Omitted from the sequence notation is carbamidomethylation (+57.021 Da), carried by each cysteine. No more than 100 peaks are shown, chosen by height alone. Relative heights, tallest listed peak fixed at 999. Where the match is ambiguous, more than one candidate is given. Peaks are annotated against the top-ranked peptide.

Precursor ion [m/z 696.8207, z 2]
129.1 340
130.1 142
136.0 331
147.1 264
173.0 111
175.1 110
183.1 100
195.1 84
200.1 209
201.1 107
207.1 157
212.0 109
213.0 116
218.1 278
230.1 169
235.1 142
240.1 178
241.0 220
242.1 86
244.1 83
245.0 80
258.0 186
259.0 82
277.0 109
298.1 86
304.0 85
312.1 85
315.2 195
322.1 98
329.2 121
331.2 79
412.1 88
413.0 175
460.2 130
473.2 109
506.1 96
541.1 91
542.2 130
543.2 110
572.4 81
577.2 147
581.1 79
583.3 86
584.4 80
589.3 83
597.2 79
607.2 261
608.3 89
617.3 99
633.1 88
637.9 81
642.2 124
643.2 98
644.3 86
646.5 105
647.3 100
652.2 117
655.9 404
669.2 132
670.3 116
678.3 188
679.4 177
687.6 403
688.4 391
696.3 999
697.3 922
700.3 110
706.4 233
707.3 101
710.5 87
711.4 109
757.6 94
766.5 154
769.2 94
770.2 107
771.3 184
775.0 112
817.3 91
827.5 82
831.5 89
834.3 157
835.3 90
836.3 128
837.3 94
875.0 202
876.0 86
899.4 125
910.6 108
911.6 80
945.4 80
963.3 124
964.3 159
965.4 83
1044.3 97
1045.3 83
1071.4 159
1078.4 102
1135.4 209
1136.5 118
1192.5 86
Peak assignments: 147.1 is y1+ | 218.1 is y2+ | 331.2 is y3+ | 460.2 is y4+ | 607.2 is y5+ | 706.4 is y6+ | 834.3 is y7+ | 963.3 is y8+ | 1078.4 is y9+ | 1135.4 is y10+ | 258.0 is b2+ | 315.2 is b3+ | 129.1 is y1-H2O+ | 200.1 is y2-H2O+ | 589.3 is y5-H2O+ | 240.1 is b2-H2O+ | 241.0 is b2-NH3+ | 298.1 is b3-NH3+ | 412.1 is b4-H2O+ | 413.0 is b4-NH3+ | 541.1 is b5-H2O+ | 542.2 is b5-NH3+ | 769.2 is b7-NH3+ | 230.1 is a2+ | 687.6 is p-H2O++ | 608.3 is y5+ isotope | 707.3 is y6+ isotope | 835.3 is y7+ isotope | 1136.5 is y10+ isotope
Candidates, best first:
1) QEGDEQVM[+15.9949]EIAK | 99%
Precursor mass error: +2.1 ppm
Explained intensity: 32%
Bonds covered: 10 of 11
Neutral mass: 1391.627 Da

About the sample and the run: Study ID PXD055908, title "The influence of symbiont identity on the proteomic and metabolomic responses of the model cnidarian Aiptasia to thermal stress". The sample material stems from Exaiptasia diaphana. Experimental condition: material: host tissue fraction (symbionts removed). The protein sample was treated with trypsin for digestion. Acquired on Orbitrap Fusion Lumos with HCD. Fragments were measured at unit resolution, so match them within 0.5 m/z.